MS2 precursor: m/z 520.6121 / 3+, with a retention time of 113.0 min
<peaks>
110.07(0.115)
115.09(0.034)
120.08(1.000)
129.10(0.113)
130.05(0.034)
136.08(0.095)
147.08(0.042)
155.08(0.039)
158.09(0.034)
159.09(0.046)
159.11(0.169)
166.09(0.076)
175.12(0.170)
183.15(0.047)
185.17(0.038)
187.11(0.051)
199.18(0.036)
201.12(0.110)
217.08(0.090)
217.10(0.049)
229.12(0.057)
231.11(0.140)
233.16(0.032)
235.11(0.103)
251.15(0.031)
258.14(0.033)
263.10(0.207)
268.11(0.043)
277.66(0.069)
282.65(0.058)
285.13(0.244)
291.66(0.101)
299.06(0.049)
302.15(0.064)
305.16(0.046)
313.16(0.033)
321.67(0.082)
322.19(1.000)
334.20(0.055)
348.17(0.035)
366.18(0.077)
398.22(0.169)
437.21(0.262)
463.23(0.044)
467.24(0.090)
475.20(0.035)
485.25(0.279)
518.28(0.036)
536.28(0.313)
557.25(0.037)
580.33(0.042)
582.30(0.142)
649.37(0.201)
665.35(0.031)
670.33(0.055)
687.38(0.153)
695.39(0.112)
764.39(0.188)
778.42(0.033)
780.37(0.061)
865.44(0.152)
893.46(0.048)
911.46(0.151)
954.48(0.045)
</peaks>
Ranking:
* FHLSPITDLVDFR - high
PTMs: none
Monoisotopic mass: 1558.8144 Da
Bond coverage: 11 of 12
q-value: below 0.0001
Protein: MACPF domain-containing protein (NEMVEDRAFT_v1g204809, A7S0A0)
Neutral mass: 1558.814 Da
Order not shown by the fragments: F1-H2
Peaks accounted for: 110.07 imm. H; 120.08 imm. F; 158.09 y1-NH3+; 175.12 y1+; 201.12 int. LS; 217.08 int. TD; 229.12 int. DL; 235.11 int. DF-CO; 251.15 int. HL; 263.10 int. DF; 282.65 b5-H2O++; 285.13 b2+; 291.66 b5++; 305.16 y2-NH3+; 322.19 y2+; 398.22 b3+; 437.21 y3+; 467.24 b4-H2O+; 485.25 b4+; 536.28 y4+; 582.30 b5+; 649.37 y5+; 695.39 b6+; 764.39 y6+; 778.42 b7-H2O+; 865.44 y7+; 893.46 b8-H2O+; 911.46 b8+

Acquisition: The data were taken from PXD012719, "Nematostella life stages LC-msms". This one is from Nematostella vectensis. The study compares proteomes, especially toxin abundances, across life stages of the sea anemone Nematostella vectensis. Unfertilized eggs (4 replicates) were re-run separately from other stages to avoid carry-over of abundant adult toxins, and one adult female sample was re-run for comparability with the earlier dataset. Cleaved with trypsin. Fragmentation: HCD; instrument: Q Exactive.